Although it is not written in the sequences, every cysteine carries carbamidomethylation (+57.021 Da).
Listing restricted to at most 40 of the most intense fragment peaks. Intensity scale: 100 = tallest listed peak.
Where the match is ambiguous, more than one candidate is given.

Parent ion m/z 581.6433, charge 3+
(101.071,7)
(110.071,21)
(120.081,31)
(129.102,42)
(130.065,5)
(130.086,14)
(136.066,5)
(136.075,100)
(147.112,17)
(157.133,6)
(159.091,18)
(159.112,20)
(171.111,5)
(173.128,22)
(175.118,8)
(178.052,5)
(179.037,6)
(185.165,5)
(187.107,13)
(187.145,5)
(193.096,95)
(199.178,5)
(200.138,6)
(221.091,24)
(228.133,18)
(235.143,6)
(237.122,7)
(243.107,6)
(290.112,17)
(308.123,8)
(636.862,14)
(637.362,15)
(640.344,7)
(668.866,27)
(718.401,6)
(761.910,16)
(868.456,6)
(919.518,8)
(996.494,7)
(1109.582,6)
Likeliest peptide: GYSVGGLLQEVM(+15.99)KFAK, good
Modifications: oxidation on M12; Formula: C79H127N19O23S; Calculated mass: 1741.9073 Da; Cleavages seen: 6 of 15; From protein: A-kinase anchor protein 4 (AKAP4, Q5JQC9); Position in protein: 815-830; Organism: Homo sapiens; Observed mass: 1741.908 Da; Order not shown by the fragments: G1-Y2, G5-Q9, E10-V11, M12-A15
Fragment annotation:
101.071 → Imm-Q
120.081 → Imm-F
129.102 → y1-H2O
130.086 → y1-NH3
136.075 → Imm-Y
147.112 → y1
159.112 → int(SV-CO)
171.111 → int(GL)
187.107 → int(SV)
193.096 → a2
200.138 → y2-H2O
221.091 → b2
228.133 → int(GGL)
290.112 → b3-H2O
308.123 → b3
636.862 → y12-CH4SO²⁺
637.362 → y12-CH4SO²⁺+i
640.344 → y5
668.866 → y12²⁺
718.401 → y13²⁺
761.910 → y14²⁺
868.456 → y7

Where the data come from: The biological material was derived from Homo sapiens. Recorded for this sample: material: ejaculated spermatozoa. Proteolysis: trypsin. Method used for fragmentation: HCD.